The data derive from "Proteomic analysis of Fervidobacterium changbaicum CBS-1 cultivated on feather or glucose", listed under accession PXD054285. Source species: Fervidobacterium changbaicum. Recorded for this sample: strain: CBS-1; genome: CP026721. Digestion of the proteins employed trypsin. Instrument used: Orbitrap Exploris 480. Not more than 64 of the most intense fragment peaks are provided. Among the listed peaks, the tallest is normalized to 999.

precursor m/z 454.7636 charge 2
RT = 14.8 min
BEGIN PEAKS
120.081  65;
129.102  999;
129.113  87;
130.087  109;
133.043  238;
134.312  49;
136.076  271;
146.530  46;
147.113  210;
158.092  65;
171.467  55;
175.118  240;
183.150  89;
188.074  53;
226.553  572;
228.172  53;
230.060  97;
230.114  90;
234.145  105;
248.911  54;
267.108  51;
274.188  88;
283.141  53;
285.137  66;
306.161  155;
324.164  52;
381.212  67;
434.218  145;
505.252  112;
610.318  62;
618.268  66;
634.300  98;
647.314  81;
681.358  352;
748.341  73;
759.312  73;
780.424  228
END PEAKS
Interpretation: KVATQFSK
Match probability: 99%
Other contenders: nothing close
Mods: none | Molecular formula: C41H69N11O12 | Explained intensity: 42% | Bonds covered: 6 of 7 | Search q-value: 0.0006 | From protein: 8-amino-7-ketopelargonate synthase (CBS1_05690, A0ABX5QS44) | Location: 334-341 | Taxon: Fervidobacterium changbaicum | Peptide ends: one end was not made by the enzyme
Interpreted peaks: [(120.081, "imm F"), (129.102, "y1-H2O+"), (130.087, "y1-NH3+"), (147.113, "y1+"), (228.172, "b2+"), (234.145, "y2+"), (381.212, "y3+"), (610.318, "y5+"), (681.358, "y6+"), (780.424, "y7+")]